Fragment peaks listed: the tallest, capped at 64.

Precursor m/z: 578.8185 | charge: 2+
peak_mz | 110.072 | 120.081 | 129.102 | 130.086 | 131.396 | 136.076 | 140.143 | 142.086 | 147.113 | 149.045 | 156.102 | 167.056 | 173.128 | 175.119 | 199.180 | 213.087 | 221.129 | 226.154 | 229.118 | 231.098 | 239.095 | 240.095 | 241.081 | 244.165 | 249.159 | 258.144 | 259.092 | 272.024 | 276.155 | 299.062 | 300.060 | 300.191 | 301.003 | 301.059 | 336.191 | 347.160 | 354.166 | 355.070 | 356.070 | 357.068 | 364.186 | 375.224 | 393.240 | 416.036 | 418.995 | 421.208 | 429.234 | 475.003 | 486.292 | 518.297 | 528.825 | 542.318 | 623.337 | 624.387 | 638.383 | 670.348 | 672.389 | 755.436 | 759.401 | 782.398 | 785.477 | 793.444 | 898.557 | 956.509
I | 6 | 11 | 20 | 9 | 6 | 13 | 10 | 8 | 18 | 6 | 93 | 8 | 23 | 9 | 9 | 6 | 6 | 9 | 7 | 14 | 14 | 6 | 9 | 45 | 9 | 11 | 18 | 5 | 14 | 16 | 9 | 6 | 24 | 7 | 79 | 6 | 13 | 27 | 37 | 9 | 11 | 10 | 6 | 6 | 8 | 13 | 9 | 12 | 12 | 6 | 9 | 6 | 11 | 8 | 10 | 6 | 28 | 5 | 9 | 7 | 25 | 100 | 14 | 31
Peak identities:
ion	m/z
imm(F)	120.081
y1-H2O	129.102
y1-NH3	130.086
imm(Y)	136.076
y1	147.113
a1	173.128
y2-H2O	258.144
y2	276.155
a2	336.191
b2-NH3	347.160
b2	364.186
y3	375.224
b3	421.208
y5	623.337
y7	793.444
y8	956.509
Putative peptide: K(+72.02)YGLTFVEK
Posterior probability: 90%
Lower-ranked matches: none
Mods: lactylation on K1 | Molecular formula: C55H85N11O16 | Intensity explained: 37% | Neutral mass: 1155.622 Da | Residues whose order the peaks leave open: T5-F6

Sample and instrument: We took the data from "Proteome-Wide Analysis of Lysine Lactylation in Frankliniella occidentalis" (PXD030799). The sample derives from Frankliniella sp. BIOUG14947-G11. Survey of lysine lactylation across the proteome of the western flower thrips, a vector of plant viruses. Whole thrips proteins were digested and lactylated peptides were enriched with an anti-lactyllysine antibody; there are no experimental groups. Experimental condition: material: whole insect; extract: anti-lactyllysine immunoaffinity enrichment. For digestion, trypsin was used. The measurements used Q Exactive HF as the mass spectrometer and HCD for fragmentation.